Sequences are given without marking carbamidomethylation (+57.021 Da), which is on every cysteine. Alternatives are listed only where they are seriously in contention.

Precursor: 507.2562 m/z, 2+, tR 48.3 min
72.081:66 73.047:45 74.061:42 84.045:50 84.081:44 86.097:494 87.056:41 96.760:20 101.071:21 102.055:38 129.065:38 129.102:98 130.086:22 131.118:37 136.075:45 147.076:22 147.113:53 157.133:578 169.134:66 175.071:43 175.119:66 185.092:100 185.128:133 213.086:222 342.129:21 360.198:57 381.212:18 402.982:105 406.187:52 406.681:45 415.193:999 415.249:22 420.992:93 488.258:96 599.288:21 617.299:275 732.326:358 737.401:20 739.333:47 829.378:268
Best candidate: ALPDEQNAR
Probability correct: 0.99
Runners-up: none
Chemical formula: C41H68N14O16 | Theoretical neutral mass: 1012.4938 Da | Share of listed intensity explained: 81% | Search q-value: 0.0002 | Protein match: UBC core domain-containing protein (TRIADDRAFT_37524, B3RUZ6) | Protein positions: 26-34 | Neutral mass: 1012.498 Da | Residues whose order the peaks leave open: A1-L2, N7-A8
Interpreted peaks:
y7^2: 415.193
a2: 157.133
Imm-L/I: 86.097
y6: 732.326
y5: 617.299
y7: 829.378
int PD: 213.086
b2: 185.128
int PD-28: 185.092
y4: 488.258
y1: 175.119
y3: 360.198
y7-18^2: 406.187
Imm-E-18: 84.045
y7-17^2: 406.681
Imm-N: 87.056
Imm-E: 102.055
Imm-Q: 101.071
y5-18: 599.288
int PDE: 342.129

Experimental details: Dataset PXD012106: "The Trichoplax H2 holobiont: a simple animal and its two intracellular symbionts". Species: Trichoplax sp. H2. The proteins underwent trypsin digestion. These are HCD spectra acquired on Q Exactive.